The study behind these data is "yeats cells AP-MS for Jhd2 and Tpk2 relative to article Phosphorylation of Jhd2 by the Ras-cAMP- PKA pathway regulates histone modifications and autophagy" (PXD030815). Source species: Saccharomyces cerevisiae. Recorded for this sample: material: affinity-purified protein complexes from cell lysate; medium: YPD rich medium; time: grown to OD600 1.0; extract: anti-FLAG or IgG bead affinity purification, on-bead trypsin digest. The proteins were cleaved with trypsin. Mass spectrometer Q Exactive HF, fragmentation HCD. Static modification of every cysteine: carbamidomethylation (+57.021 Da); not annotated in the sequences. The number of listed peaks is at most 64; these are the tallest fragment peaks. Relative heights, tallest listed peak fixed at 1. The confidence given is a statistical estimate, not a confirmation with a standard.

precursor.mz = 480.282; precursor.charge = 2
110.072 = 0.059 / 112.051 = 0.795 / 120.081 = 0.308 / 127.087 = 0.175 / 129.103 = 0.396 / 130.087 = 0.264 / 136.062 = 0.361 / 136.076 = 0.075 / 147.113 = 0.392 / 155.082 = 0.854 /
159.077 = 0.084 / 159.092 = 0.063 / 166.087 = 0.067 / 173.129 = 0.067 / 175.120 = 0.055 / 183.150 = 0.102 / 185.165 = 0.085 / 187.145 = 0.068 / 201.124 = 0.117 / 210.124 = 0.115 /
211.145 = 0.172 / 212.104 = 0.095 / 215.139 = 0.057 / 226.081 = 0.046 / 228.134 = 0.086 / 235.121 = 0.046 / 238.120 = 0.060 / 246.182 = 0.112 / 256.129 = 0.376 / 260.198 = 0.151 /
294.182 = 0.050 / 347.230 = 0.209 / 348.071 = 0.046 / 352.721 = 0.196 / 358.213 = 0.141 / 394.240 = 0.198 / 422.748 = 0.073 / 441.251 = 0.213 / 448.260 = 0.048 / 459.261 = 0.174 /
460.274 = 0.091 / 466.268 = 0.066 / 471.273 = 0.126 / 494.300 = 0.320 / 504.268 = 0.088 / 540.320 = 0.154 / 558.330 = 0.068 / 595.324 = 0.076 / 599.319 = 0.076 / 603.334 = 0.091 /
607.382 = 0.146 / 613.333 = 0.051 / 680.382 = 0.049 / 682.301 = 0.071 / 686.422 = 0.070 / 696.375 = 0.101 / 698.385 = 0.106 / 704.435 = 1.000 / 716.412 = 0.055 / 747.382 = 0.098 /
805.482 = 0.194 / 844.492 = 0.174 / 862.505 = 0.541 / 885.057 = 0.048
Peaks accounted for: y_6 (704.435), b_2 (155.082), y_8 (862.505), y_1-H2O (129.103), y_1 (147.113), b_3 (256.129), y_4 (494.300), imm(F) (120.081), y_1-NH3 (130.087), y_3 (347.230), y_7-H2O++ (394.240), y_6++ (352.721), y_7 (805.482), a_2 (127.087), internal TPLF (459.261), y_8-H2O (844.492), internal PL (211.145), y_5 (607.382), internal PLF (358.213), parent-H2O++ (471.273), internal TV (201.124), y_2 (246.182), internal PL-CO (183.150), b_7-H2O (696.375), a_3 (228.134), internal GT (159.077), b_6-H2O (595.324), y_8-H2O++ (422.748), y_6-H2O (686.422), internal PLFTV (558.330), internal TV-CO (173.129), b_5 (466.268), b_3-H2O (238.120), b_6 (613.333), b_5-H2O (448.260)
Possible identities: {"PGTPLFTVK": "99%"}
Mods: none
Matched intensity: 69%
Bonds covered: 8 of 8
Source protein: Elongation factor 2 (EFT1, P32324)
Species: Saccharomyces cerevisiae
Measured neutral mass: 958.549 Da
Order not shown by the fragments: none